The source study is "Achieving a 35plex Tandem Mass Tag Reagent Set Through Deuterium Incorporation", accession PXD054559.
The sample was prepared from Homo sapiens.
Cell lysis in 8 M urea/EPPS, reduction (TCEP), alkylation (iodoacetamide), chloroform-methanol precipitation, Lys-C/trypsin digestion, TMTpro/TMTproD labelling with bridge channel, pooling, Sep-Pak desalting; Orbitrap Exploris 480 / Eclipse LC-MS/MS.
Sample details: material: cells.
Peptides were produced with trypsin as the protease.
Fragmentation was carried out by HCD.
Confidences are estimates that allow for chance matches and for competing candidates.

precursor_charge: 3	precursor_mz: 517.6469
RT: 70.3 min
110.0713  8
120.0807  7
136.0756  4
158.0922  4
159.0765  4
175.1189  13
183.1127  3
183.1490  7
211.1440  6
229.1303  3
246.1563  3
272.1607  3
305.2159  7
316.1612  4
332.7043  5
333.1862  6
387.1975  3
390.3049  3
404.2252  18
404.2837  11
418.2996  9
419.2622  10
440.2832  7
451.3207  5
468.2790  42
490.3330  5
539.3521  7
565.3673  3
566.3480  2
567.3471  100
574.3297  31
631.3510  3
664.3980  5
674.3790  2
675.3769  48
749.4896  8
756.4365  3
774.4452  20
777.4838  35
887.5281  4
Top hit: [TMTpro]-YVPLVTGLASAR
Chance of being right: 99%
Modifications: a TMTpro tag on the N-terminus; Formula: C65[13C]7H120N16[15N]2O19; Calculated mass: 1549.9153 Da; Precursor mass error: +2.3 ppm; Share of listed intensity explained: 84%; Bonds covered: 10 of 11; Source protein: F-box only protein 38 (FBXO38, Q6PIJ6); Neutral mass: 1549.919 Da; Order not fixed by the main ion series: G7-L8
Assignments: immonium Y = 136.0756, y(1)-NH3 = 158.0922, internal-TG = 159.0765, y(1) = 175.1189, internal-PL-CO = 183.1490, internal-PL = 211.1440, y(2)-NH3 = 229.1303, y(2) = 246.1563, internal-TGL = 272.1607, whole tag = 305.2159, y(3)-NH3 = 316.1612, y(3) = 333.1862, y(4)-NH3 = 387.1975, y(4) = 404.2252, a(1) = 440.2832, b(1) = 468.2790, a(2) = 539.3521, b(2) = 567.3471, y(6) = 574.3297, b(3) = 664.3980, y(7) = 675.3769, a(4) = 749.4896, y(8)-H2O = 756.4365, y(8) = 774.4452, b(4) = 777.4838, y(9) = 887.5281